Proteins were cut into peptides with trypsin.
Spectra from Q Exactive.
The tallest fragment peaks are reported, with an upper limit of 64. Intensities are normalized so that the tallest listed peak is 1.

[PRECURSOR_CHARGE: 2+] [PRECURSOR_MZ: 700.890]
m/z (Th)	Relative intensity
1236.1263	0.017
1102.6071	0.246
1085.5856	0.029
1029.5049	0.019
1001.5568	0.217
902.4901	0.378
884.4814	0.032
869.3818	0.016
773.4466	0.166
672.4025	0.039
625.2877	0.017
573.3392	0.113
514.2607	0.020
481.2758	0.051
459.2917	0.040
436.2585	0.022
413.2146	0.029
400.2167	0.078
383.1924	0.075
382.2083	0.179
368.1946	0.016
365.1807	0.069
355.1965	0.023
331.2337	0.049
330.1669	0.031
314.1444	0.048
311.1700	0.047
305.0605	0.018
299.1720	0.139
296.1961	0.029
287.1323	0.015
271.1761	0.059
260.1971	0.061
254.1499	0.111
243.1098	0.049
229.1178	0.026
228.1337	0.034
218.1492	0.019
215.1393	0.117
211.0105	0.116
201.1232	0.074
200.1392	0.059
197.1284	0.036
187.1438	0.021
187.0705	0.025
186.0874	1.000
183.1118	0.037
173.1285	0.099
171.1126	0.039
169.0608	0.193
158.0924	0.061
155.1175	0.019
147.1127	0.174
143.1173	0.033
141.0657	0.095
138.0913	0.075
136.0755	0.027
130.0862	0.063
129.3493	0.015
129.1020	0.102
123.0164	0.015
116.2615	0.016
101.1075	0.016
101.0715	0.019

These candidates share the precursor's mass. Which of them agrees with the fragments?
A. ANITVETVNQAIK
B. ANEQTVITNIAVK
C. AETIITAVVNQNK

A
Totals of matched b and y ions: 13 for A, 2 for B and 1 for C.

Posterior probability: 99%
Peak annotations: y1 = 147.1127; y2 = 260.1971; y3 = 331.2337; y4 = 459.2917; y5 = 573.3392; y6 = 672.4025; y7 = 773.4466; y8 = 902.4901; y9 = 1001.5568; y10 = 1102.6071; b2 = 186.0874; b3 = 299.1720; b4 = 400.2167; y1-H2O = 129.1020; y1-NH3 = 130.0862; y8-H2O = 884.4814; y10-NH3 = 1085.5856; b2-NH3 = 169.0608; b4-H2O = 382.2083; b4-NH3 = 383.1924; b5-H2O = 481.2758; a2 = 158.0924; a3 = 271.1761; int(TV-CO) = 173.1285; int(TV-H2O) = 183.1118; int(IT-CO) = 187.1438; int(IT-H2O) = 197.1284; int(NI-CO) = 200.1392; int(TV) = 201.1232; int(IT) = 215.1393; int(NI) = 228.1337; int(VE) = 229.1178; int(NQ) = 243.1098; int(NQA) = 314.1444; int(TVE) = 330.1669; int(VNQA) = 413.2146; Q immonium = 101.0715; K immonium = 101.1075